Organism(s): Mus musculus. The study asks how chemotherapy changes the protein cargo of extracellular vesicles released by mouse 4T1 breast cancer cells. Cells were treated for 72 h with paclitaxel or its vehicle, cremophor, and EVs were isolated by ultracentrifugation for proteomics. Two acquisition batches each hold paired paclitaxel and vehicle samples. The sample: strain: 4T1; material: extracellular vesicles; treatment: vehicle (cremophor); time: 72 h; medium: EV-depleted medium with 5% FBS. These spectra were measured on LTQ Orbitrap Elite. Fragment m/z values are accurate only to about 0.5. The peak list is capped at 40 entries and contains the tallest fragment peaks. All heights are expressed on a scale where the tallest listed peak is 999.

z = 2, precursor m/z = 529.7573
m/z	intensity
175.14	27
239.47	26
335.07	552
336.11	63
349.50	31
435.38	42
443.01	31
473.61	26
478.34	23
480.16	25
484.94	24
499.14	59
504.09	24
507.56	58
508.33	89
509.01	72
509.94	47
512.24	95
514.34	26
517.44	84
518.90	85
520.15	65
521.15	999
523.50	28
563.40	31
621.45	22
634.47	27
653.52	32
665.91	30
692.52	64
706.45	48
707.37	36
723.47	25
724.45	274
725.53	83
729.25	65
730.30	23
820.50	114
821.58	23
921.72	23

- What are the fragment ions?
  - y1 +R, 175.14
- y2 +C[Carbamidomethyl], 335.07
- y4 +LD, 563.40
- y5 +E, 692.52
- y6 +K, 820.50
- y7 +T, 921.72
- b6, 724.45
- b4-H2O, 478.34
- b6-H2O, 706.45
- precursor-H2O++, 521.15
- b6 isotope, 725.53
- y6 isotope, 821.58

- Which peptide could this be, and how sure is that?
  HTKELDC[Carbamidomethyl]R - confident

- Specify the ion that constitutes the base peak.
  m/z 521.15: precursor-H2O++, the whole peptide after loss of water.

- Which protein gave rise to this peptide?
  Integrin alpha-2 (Itga2, Q62469), residues 1041 to 1048.

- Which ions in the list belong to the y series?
  y1, y2, y4, y5, y6 and y7.